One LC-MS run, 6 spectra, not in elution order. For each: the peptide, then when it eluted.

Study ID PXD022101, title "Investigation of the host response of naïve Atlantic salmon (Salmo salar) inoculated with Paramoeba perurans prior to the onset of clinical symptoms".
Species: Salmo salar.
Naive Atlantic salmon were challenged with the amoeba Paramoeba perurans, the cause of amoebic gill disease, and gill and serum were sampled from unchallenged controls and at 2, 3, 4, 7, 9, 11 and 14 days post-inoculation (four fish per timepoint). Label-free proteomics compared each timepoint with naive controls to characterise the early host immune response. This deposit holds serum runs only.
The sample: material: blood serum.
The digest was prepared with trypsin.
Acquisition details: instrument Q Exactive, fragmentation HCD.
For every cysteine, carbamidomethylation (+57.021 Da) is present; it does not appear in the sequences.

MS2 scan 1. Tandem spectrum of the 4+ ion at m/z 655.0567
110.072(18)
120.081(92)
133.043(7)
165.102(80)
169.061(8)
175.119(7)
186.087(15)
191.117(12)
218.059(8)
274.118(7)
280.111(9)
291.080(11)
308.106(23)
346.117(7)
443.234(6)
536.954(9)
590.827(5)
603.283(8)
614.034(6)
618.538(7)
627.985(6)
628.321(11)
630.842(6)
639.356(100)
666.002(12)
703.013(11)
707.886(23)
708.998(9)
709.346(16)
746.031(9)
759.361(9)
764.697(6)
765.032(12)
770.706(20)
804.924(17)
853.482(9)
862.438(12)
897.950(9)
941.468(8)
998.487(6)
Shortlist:
* FCGQENSADGHHPGNRPLLSPGNR (confidence 99%)
Labelled peaks:
110.072(18) <Imm-H>
120.081(92) <Imm-F>
133.043(7) <Imm-C(cam)>
165.102(80) <unassigned>
169.061(8) <unassigned>
175.119(7) <y1+>
186.087(15) <int GQ>
191.117(12) <unassigned>
218.059(8) <int CG>
274.118(7) <unassigned>
280.111(9) <a2+>
291.080(11) <unassigned>
308.106(23) <b2+>
346.117(7) <int CGQ>
443.234(6) <y4+>
536.954(9) <y15+++>
590.827(5) <y11++>
603.283(8) <unassigned>
614.034(6) <unassigned>
618.538(7) <unassigned>
627.985(6) <y18+++>
628.321(11) <y18+++ M+1>
630.842(6) <y12-NH3++>
639.356(100) <y12++>
666.002(12) <y19+++>
703.013(11) <unassigned>
707.886(23) <y13++>
708.998(9) <unassigned>
709.346(16) <unassigned>
746.031(9) <unassigned>
759.361(9) <unassigned>
764.697(6) <unassigned>
765.032(12) <unassigned>
770.706(20) <y22+++>
804.924(17) <y15++>
853.482(9) <y8+>
862.438(12) <y16++>
897.950(9) <y17++>
941.468(8) <y18++>
998.487(6) <y19++>
RT (min): 19.6

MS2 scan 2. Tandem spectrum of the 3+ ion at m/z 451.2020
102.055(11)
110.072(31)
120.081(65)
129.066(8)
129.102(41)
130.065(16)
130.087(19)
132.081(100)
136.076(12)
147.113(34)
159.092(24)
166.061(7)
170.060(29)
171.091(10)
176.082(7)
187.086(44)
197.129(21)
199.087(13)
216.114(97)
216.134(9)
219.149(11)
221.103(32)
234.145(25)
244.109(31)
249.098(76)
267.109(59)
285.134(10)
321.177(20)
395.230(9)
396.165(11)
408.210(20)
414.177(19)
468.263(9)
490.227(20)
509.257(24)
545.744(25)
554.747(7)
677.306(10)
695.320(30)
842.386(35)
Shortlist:
* GWEHFGETSSSK (confidence 99%)
Labelled peaks:
102.055(11) <Imm-E>
110.072(31) <Imm-H>
120.081(65) <Imm-F>
129.066(8) <unassigned>
129.102(41) <y1-H2O+>
130.065(16) <unassigned>
130.087(19) <y1-NH3+>
132.081(100) <unassigned>
136.076(12) <unassigned>
147.113(34) <y1+>
159.092(24) <Imm-W>
166.061(7) <unassigned>
170.060(29) <unassigned>
171.091(10) <unassigned>
176.082(7) <unassigned>
187.086(44) <unassigned>
197.129(21) <unassigned>
199.087(13) <unassigned>
216.114(97) <a2+>
216.134(9) <y2-H2O+>
219.149(11) <unassigned>
221.103(32) <unassigned>
234.145(25) <y2+>
244.109(31) <b2+>
249.098(76) <int EH-H2O>
267.109(59) <int EH>
285.134(10) <int HF>
321.177(20) <y3+>
395.230(9) <unassigned>
396.165(11) <int EHF-H2O>
408.210(20) <y4+>
414.177(19) <int EHF>
468.263(9) <unassigned>
490.227(20) <y9++>
509.257(24) <y5+>
545.744(25) <y10-H2O++>
554.747(7) <y10++>
677.306(10) <y7-H2O+>
695.320(30) <y7+>
842.386(35) <y8+>
RT (min): 23.3

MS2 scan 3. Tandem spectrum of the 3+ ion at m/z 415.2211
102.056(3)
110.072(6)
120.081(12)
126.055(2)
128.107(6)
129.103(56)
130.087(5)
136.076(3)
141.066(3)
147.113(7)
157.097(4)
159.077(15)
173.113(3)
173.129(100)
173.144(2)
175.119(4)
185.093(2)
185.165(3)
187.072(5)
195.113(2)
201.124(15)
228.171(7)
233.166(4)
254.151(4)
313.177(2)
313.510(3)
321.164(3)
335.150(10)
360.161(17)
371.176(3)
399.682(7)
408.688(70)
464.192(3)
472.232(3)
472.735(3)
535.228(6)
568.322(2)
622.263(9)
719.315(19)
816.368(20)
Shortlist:
* SLVKPPSAECR (confidence 99%)
Labelled peaks:
102.056(3) <Imm-E>
110.072(6) <unassigned>
120.081(12) <unassigned>
126.055(2) <unassigned>
128.107(6) <unassigned>
129.103(56) <unassigned>
130.087(5) <unassigned>
136.076(3) <unassigned>
141.066(3) <int SA-H2O>
147.113(7) <unassigned>
157.097(4) <int PS-CO>
159.077(15) <int SA>
173.113(3) <unassigned>
173.129(100) <a2+>
173.144(2) <unassigned>
175.119(4) <y1+>
185.093(2) <int PS>
185.165(3) <unassigned>
187.072(5) <unassigned>
195.113(2) <int PP>
201.124(15) <b2+>
228.171(7) <int VK>
233.166(4) <unassigned>
254.151(4) <unassigned>
313.177(2) <unassigned>
313.510(3) <unassigned>
321.164(3) <unassigned>
335.150(10) <y2+>
360.161(17) <y6++>
371.176(3) <unassigned>
399.682(7) <y7-H2O++>
408.688(70) <y7++>
464.192(3) <y3+>
472.232(3) <unassigned>
472.735(3) <y8++>
535.228(6) <y4+>
568.322(2) <unassigned>
622.263(9) <y5+>
719.315(19) <y6+>
816.368(20) <y7+>
RT (min): 18.0

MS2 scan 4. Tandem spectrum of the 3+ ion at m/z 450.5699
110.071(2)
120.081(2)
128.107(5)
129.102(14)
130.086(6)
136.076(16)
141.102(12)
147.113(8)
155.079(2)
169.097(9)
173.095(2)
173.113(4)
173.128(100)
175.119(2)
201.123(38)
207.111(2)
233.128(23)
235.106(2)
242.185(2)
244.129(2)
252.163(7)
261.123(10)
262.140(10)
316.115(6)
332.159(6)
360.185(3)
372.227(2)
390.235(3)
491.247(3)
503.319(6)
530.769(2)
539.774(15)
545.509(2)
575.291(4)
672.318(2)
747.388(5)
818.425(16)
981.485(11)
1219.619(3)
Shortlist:
* SLAPYAEDLKDK (confidence 99%)
Labelled peaks:
110.071(2) <unassigned>
120.081(2) <unassigned>
128.107(5) <unassigned>
129.102(14) <y1-H2O+>
130.086(6) <y1-NH3+>
136.076(16) <Imm-Y>
141.102(12) <int AP-CO>
147.113(8) <y1+>
155.079(2) <unassigned>
169.097(9) <int AP>
173.095(2) <unassigned>
173.113(4) <unassigned>
173.128(100) <a2+>
175.119(2) <unassigned>
201.123(38) <b2+>
207.111(2) <int YA-CO>
233.128(23) <int PY-CO>
235.106(2) <int YA>
242.185(2) <int LK>
244.129(2) <y2-H2O+>
252.163(7) <y4++>
261.123(10) <int PY>
262.140(10) <y2+>
316.115(6) <int AED>
332.159(6) <int APY>
360.185(3) <y9+++>
372.227(2) <y3-H2O+>
390.235(3) <y3+>
491.247(3) <y8++>
503.319(6) <y4+>
530.769(2) <y9-H2O++>
539.774(15) <y9++>
545.509(2) <unassigned>
575.291(4) <y10++>
672.318(2) <unassigned>
747.388(5) <y6+>
818.425(16) <y7+>
981.485(11) <y8+>
1219.619(3) <unassigned>
RT (min): 26.3

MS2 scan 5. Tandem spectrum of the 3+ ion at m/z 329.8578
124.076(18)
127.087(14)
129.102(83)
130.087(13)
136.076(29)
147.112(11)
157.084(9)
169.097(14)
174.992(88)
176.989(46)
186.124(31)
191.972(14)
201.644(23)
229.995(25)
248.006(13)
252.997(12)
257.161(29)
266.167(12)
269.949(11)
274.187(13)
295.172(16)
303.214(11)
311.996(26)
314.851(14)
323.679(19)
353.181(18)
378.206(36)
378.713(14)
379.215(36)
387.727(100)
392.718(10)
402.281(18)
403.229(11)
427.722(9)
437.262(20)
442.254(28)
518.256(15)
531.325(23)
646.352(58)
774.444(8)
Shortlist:
* NVKDEVRK (confidence 99%)
Labelled peaks:
124.076(18) <unassigned>
127.087(14) <unassigned>
129.102(83) <y1-H2O+>
130.087(13) <y1-NH3+>
136.076(29) <unassigned>
147.112(11) <y1+>
157.084(9) <unassigned>
169.097(14) <unassigned>
174.992(88) <unassigned>
176.989(46) <unassigned>
186.124(31) <a2+>
191.972(14) <unassigned>
201.644(23) <y3++>
229.995(25) <unassigned>
248.006(13) <unassigned>
252.997(12) <unassigned>
257.161(29) <y4-H2O++>
266.167(12) <y4++>
269.949(11) <unassigned>
274.187(13) <unassigned>
295.172(16) <unassigned>
303.214(11) <y2+>
311.996(26) <unassigned>
314.851(14) <unassigned>
323.679(19) <y5++>
353.181(18) <unassigned>
378.206(36) <unassigned>
378.713(14) <unassigned>
379.215(36) <y6-NH3++>
387.727(100) <y6++>
392.718(10) <unassigned>
402.281(18) <y3+>
403.229(11) <unassigned>
427.722(9) <unassigned>
437.262(20) <y7++>
442.254(28) <unassigned>
518.256(15) <unassigned>
531.325(23) <y4+>
646.352(58) <y5+>
774.444(8) <y6+>
RT (min): 6.4

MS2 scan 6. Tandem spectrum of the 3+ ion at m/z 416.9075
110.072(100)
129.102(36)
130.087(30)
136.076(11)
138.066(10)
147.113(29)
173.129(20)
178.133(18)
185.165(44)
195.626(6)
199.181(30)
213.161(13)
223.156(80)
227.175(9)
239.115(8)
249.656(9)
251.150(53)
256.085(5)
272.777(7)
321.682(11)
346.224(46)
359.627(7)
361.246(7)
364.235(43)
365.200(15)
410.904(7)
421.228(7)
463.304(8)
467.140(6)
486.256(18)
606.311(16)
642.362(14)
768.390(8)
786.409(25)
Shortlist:
* HILVGSGSHTLK (confidence 99%)
Labelled peaks:
110.072(100) <Imm-H>
129.102(36) <y1-H2O+>
130.087(30) <y1-NH3+>
136.076(11) <unassigned>
138.066(10) <unassigned>
147.113(29) <y1+>
173.129(20) <unassigned>
178.133(18) <unassigned>
185.165(44) <int LV-CO>
195.626(6) <unassigned>
199.181(30) <int IL-CO>
213.161(13) <int LV>
223.156(80) <a2+>
227.175(9) <int IL>
239.115(8) <int HT>
249.656(9) <y4++>
251.150(53) <b2+>
256.085(5) <unassigned>
272.777(7) <unassigned>
321.682(11) <y6++>
346.224(46) <b3-H2O+>
359.627(7) <unassigned>
361.246(7) <y3+>
364.235(43) <b3+>
365.200(15) <y7++>
410.904(7) <parent-H2O+++>
421.228(7) <unassigned>
463.304(8) <b4+>
467.140(6) <unassigned>
486.256(18) <b10-H2O++>
606.311(16) <unassigned>
642.362(14) <y6+>
768.390(8) <unassigned>
786.409(25) <y8+>
RT (min): 16.4